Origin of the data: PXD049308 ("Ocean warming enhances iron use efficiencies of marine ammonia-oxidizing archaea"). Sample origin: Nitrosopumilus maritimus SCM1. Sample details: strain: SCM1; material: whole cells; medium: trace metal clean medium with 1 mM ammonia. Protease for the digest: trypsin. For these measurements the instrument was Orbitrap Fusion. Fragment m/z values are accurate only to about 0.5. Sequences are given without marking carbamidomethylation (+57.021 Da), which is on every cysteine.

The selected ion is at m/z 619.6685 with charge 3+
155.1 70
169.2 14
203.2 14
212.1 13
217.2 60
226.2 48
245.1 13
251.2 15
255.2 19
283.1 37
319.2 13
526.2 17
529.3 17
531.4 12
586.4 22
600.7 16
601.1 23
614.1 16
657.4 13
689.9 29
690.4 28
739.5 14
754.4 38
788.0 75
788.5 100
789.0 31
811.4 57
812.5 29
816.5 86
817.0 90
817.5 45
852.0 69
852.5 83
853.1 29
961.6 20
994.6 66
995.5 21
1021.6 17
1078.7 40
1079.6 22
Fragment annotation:
319.2	y_3 +GDK
529.3	y_5 +PL
586.4	y_6 +G
657.4	y_7 +A
754.4	y_8 +P
811.4	y_9 +G
1021.6	y_11 +PI
1078.7	y_12 +G
689.9	y_15++ +GDK
739.5	y_16++ +V
788.0	y_17++ +P
816.5	y_18++ +G
852.0	y_19++ +A
155.1	b_2 +GP
226.2	b_3 +A
283.1	b_4 +G
601.1	b_14++
245.1	y_2-NH3
255.2	a_4
614.1	parent-H2O+++
812.5	y_9 isotope
1079.6	y_12 isotope
Top candidate: GPAGPVGDKGPIGPAGPLGDK
Reliability: confident
Other contenders: none found
Modifications: none | Mass error: +2.4 ppm | Explained intensity: 53% | Bond coverage: 13 of 20 | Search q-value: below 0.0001 | Source protein: Collagen triple helix repeat (Nmar_0682, A9A489) | Position in protein: 326-346 | Protein's organism: Nitrosopumilus maritimus | Measured neutral mass: 1855.984 Da | Order not shown by the fragments: G1-P2, G7-K9, P11-I12, P17-L18, G19-K21